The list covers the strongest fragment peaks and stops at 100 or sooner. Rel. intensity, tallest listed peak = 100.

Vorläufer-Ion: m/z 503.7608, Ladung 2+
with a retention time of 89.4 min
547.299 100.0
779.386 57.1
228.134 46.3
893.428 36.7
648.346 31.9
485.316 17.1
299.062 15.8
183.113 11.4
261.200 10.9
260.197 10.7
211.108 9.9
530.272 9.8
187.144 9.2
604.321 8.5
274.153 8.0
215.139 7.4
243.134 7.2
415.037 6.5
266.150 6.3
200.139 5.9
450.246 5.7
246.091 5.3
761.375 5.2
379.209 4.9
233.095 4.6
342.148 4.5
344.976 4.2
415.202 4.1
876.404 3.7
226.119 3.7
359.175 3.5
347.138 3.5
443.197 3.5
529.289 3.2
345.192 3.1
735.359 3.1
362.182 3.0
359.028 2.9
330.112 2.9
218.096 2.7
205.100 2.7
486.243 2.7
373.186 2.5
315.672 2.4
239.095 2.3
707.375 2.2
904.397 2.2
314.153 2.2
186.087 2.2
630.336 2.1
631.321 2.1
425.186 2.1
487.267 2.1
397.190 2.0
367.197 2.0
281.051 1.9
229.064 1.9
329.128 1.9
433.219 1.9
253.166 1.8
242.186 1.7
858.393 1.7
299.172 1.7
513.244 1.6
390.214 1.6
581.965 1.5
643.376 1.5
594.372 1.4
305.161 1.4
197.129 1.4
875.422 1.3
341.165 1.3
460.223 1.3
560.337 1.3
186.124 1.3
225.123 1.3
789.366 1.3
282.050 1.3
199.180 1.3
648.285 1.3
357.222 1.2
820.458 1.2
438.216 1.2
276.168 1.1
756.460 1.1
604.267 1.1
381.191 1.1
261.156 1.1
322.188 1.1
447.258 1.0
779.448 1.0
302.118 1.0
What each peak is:
322.188: y2
379.209: y3
450.246: y4
547.299: y5
274.153: y5^2
648.346: y6
779.386: y7
893.428: y8
228.134: b2
359.175: b3
460.223: b4
305.161: y2-NH3
362.182: y3-NH3
433.219: y4-NH3
530.272: y5-NH3
630.336: y6-H2O
631.321: y6-NH3
315.672: y6-H2O^2
761.375: y7-H2O
381.191: y7-H2O^2
875.422: y8-H2O
876.404: y8-NH3
438.216: y8-H2O^2
211.108: b2-NH3
341.165: b3-H2O
342.148: b3-NH3
443.197: b4-NH3
200.139: a2
205.100: int. MT-CO
218.096: int. NM-CO
226.119: int. PAG
233.095: int. MT
246.091: int. NM
329.128: int. NMT-H2O
347.138: int. NMT
373.186: int. PAGF
Candidate: INMTPAGFR
Estimated probability: 99%
Competing matches: none
Modified residues: none
Formula: C44H71N13O12S
Mass error: +0.5 ppm
Explained intensity: 66%
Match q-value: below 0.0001
Protein: 4-diphosphocytidyl-2-C-methyl-D-erythritol kinase (ispE, Q8KCC7)
Organism: Chlorobaculum tepidum
Neutral mass: 1005.507 Da

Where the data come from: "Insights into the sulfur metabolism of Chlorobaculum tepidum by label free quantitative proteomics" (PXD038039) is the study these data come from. Material from Chlorobaculum tepidum TLS was analysed. Sample details: material: whole cell lysate; time: 40 hours post incubation. The sample was digested using trypsin. Fragmentation method: HCD.